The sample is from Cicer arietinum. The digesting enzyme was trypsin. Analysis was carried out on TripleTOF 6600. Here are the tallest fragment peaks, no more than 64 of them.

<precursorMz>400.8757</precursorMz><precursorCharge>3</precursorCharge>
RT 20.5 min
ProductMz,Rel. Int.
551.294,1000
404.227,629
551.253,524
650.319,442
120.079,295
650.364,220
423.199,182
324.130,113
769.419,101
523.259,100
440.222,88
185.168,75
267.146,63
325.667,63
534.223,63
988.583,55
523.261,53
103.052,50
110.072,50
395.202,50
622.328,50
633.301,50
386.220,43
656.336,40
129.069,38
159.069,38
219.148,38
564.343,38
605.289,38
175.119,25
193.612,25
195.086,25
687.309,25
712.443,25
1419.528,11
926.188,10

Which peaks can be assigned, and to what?
y5: 551.294
y4: 404.227
b5: 551.253
b6: 650.319
immonium F: 120.079
y6: 650.364
b4: 423.199
b3: 324.130
y5-18^2+: 267.146
b6^2+: 325.667
b5-17: 534.223
a5: 523.261
immonium H: 110.072
precursor-17^3+: 395.202
a6: 622.328
b6-17: 633.301
y4-18: 386.220
y1: 175.119
y4-18^2+: 193.612
b2: 195.086

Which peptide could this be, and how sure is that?
HGEVQVFGTAR - 99%

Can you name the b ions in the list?
b2, b3, b4, b5 and b6.